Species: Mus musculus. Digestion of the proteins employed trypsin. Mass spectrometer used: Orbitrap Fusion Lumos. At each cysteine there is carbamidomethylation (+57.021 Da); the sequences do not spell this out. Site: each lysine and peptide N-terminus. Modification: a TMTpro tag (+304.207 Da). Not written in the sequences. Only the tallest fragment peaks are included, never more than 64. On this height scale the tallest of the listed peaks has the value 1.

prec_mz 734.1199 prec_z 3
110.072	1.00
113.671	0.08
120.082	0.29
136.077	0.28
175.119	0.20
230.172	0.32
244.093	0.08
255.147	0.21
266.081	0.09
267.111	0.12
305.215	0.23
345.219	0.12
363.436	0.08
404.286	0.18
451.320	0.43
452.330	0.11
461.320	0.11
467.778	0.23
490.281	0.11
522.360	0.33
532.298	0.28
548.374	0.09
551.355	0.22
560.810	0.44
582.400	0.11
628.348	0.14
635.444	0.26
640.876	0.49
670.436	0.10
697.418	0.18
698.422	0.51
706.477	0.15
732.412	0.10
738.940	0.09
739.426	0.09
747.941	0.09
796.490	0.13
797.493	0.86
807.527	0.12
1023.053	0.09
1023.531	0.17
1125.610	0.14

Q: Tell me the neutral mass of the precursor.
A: 2199.338 Da, calculated as (m/z − 1.00728) × 3.

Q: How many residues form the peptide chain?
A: 12 residues.

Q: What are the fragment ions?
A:
- 451.320: y1 +K
- 522.360: y2 +A
- 635.444: y3 +L
- 706.477: y4 +A
- 807.527: y5 +T
- 732.412: y11++
- 461.320: b3++ +KAI
- 640.876: b6++ +DED
- 697.418: b7++ +L
- 747.941: b8++ +T
- 738.940: b8-H2O++
- 739.426: b8-NH3++
- 305.215: whole tag

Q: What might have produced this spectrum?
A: KAIDEDLTALAK
Posterior probability: 99%

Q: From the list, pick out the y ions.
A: y1, y2, y3, y4, y5 and y11.

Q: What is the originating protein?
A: non-specific serine/threonine protein kinase (Tnik, B2RQ80), residues 798 to 809.